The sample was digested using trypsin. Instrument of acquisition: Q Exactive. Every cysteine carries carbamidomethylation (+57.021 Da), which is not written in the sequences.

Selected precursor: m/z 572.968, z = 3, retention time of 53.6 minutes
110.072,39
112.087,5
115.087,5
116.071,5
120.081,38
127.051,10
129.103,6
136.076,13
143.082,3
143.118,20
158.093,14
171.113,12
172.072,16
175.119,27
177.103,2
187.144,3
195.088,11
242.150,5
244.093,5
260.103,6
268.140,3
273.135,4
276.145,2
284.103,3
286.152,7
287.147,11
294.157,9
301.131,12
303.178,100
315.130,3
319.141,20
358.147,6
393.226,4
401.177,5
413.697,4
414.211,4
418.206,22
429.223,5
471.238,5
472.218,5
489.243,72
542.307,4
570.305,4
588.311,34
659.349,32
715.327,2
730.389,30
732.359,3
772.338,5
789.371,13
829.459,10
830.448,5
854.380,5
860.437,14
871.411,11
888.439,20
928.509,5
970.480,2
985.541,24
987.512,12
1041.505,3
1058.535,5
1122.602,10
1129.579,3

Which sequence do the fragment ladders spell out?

The precursor, m/z 572.968 with charge state 3+, has neutral mass 1715.882 Da.

Stepping through the y ions from the C-terminus, beginning from water plus a proton (19.018):
y1 175.119: +156.101 = R
y? 303.178: +128.059 = possibly Q, or A + G (order not shown)
y? 418.206: +115.028 = D
y? 489.243: +71.037 = A
y? 588.311: +99.068 = V
y? 659.349: +71.038 = A
y? 730.389: +71.040 = A
y? 829.459: +99.070 = V
y? 985.541: +156.082 = possibly R, or G + V (order not shown)
y? 1122.602: +137.061 = H
Gap between the last y ion and the whole peptide (MH+): 594.29 = a gap (residues unknown)

b-ion ladder, read starting at the N-terminus, from a single proton (1.007):
b2 172.072: +171.065 = possibly G + N (order not shown)
b3 319.141: +147.069 = F
b? 789.371: +470.230 = a gap (residues unknown)
b? 888.439: +99.068 = V
b? 987.512: +99.073 = V
b? 1058.535: +71.023 = A
b? 1129.579: +71.044 = A

Between the cleavages of b 319.141 and y 1122.602, by the precursor mass: 276.15 = possibly L/I + Y (order not shown)
Between the cleavages of b 789.371 and y 985.541, by the precursor mass: 57.02 = G

These singly charged ions give only part of the sequence: [171.065]F[276.15]HGVVAAVAD[128.059]R.

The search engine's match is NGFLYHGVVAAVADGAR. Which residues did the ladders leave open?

NG weighs 171.064, for the gap of 171.065.
LY weighs 276.147, for the gap of 276.15.
GA weighs 128.059, for the gap of 128.059.
Peptide mass: 1715.874 Da (calculated).

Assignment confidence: secure
Peak labels: 303.178 [y(3)], 489.243 [y(5)], 110.072 [H immonium], 120.081 [F immonium], 588.311 [y(6)], 659.349 [y(7)], 730.389 [y(8)], 175.119 [y(1)], 985.541 [y(11)], 418.206 [y(4)], 888.439 [b(8)], 143.118 [VA-CO internal], 319.141 [b(3)], 172.072 [b(2)], 158.093 [y(1)-NH3], 789.371 [b(7)], 136.076 [Y immonium], 171.113 [VA internal], 987.512 [b(9)], 301.131 [b(3)-H2O], 195.088 [HG internal], 871.411 [b(8)-NH3], 829.459 [y(9)], 1122.602 [y(12)], 294.157 [HGV internal], 286.152 [y(3)-NH3], 471.238 [LYHG internal], 244.093 [ADG internal], 772.338 [b(7)-NH3], 472.218 [y(5)-NH3], 115.087 [AA-CO internal], 401.177 [y(4)-NH3], 112.087 [R-NH3 immonium], 1058.535 [b(10)], 242.150 [VAA internal], 414.211 [b(4)-H2O], 570.305 [y(6)-H2O], 393.226 [HGVV internal], 315.130 [ADGA internal], 143.082 [AA internal], 1129.579 [b(11)], 970.480 [b(9)-NH3], 715.327 [b(6)-NH3]